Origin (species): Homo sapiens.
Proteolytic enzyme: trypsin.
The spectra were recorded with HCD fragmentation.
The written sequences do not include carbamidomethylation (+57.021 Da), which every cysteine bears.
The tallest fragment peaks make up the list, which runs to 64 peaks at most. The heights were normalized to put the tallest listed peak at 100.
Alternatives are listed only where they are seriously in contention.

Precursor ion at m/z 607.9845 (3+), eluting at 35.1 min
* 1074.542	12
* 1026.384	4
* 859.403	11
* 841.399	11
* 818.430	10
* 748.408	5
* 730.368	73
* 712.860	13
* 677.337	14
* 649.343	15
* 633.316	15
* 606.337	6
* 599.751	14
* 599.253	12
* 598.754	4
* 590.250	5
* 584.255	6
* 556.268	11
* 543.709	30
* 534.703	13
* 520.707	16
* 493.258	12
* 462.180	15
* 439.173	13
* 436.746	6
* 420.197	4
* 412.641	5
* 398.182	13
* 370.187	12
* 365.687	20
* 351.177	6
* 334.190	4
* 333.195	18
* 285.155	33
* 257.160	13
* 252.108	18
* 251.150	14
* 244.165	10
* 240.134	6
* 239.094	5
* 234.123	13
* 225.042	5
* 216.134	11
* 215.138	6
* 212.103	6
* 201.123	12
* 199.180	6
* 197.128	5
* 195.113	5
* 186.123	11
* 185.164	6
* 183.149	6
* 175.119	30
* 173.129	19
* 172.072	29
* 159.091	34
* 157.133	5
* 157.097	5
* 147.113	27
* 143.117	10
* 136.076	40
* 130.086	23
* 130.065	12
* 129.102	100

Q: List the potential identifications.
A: [+43.0058]-GALIHNVSKEPGGWWK
Probability: 99%
Could also be: none

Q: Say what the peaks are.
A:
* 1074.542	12 [y9]
* 1026.384	4 [n/a]
* 859.403	11 [y7]
* 841.399	11 [y7-H2O]
* 818.430	10 [b8-NH3]
* 748.408	5 [b7]
* 730.368	73 [y6]
* 712.860	13 [y12^2]
* 677.337	14 [n/a]
* 649.343	15 [b6]
* 633.316	15 [y5]
* 606.337	6 [n/a]
* 599.751	14 [n/a]
* 599.253	12 [n/a]
* 598.754	4 [n/a]
* 590.250	5 [n/a]
* 584.255	6 [n/a]
* 556.268	11 [n/a]
* 543.709	30 [n/a]
* 534.703	13 [n/a]
* 520.707	16 [n/a]
* 493.258	12 [n/a]
* 462.180	15 [n/a]
* 439.173	13 [n/a]
* 436.746	6 [n/a]
* 420.197	4 [n/a]
* 412.641	5 [n/a]
* 398.182	13 [int(PGGW)]
* 370.187	12 [n/a]
* 365.687	20 [y6^2]
* 351.177	6 [int(HNV)]
* 334.190	4 [n/a]
* 333.195	18 [y2]
* 285.155	33 [b3]
* 257.160	13 [a3]
* 252.108	18 [n/a]
* 251.150	14 [n/a]
* 244.165	10 [n/a]
* 240.134	6 [n/a]
* 239.094	5 [n/a]
* 234.123	13 [n/a]
* 225.042	5 [n/a]
* 216.134	11 [n/a]
* 215.138	6 [n/a]
* 212.103	6 [int(PGG)]
* 201.123	12 [n/a]
* 199.180	6 [n/a]
* 197.128	5 [n/a]
* 195.113	5 [n/a]
* 186.123	11 [n/a]
* 185.164	6 [n/a]
* 183.149	6 [n/a]
* 175.119	30 [n/a]
* 173.129	19 [n/a]
* 172.072	29 [b2]
* 159.091	34 [immonium W]
* 157.133	5 [n/a]
* 157.097	5 [n/a]
* 147.113	27 [y1]
* 143.117	10 [n/a]
* 136.076	40 [n/a]
* 130.086	23 [y1-NH3]
* 130.065	12 [n/a]
* 129.102	100 [y1-H2O]

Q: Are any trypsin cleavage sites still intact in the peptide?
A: The chain stayed uncut after K9, which makes 1.

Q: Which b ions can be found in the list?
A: b2, b3, b6 and b7.

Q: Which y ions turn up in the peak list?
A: y1, y2, y5, y6, y7, y9 and y12.

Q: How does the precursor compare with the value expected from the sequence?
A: Error in ppm: -0.3 (calculated m/z 607.9847).